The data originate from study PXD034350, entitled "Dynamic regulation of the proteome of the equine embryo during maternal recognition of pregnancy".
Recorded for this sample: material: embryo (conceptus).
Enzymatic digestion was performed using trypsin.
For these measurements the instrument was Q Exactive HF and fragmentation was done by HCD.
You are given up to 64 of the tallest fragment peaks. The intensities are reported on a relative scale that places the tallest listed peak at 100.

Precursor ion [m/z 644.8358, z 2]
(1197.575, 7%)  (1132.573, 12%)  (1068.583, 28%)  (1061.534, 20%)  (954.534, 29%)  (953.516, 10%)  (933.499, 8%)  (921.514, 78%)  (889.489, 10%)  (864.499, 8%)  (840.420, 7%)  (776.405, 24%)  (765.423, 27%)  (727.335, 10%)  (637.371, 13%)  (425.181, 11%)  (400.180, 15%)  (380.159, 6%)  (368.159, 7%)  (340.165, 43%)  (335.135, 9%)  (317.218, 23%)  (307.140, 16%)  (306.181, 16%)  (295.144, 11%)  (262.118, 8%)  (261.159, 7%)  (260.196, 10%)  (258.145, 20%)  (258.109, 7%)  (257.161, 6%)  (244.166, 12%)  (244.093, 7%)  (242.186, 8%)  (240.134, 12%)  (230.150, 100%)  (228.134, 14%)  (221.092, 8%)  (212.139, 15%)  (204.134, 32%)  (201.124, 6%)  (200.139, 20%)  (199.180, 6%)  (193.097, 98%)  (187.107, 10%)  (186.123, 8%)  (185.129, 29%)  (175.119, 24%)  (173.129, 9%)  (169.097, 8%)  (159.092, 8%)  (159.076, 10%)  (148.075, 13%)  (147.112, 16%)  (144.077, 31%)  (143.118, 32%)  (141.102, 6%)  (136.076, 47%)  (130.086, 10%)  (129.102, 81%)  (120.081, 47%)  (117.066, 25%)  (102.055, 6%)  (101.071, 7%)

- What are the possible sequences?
  [Carbamidomethyl]-YFGVQSYIVR
Chance of being right: 0.85
Next best: none close

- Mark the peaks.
  175.119 y1
637.371 y5
765.423 y6
864.499 y7
921.514 y8
1068.583 y9
221.092 b1
368.159 b2
425.181 b3
257.161 y2-NH3
193.097 a1
340.165 a2
101.071 imm Q
120.081 imm F
136.076 imm Y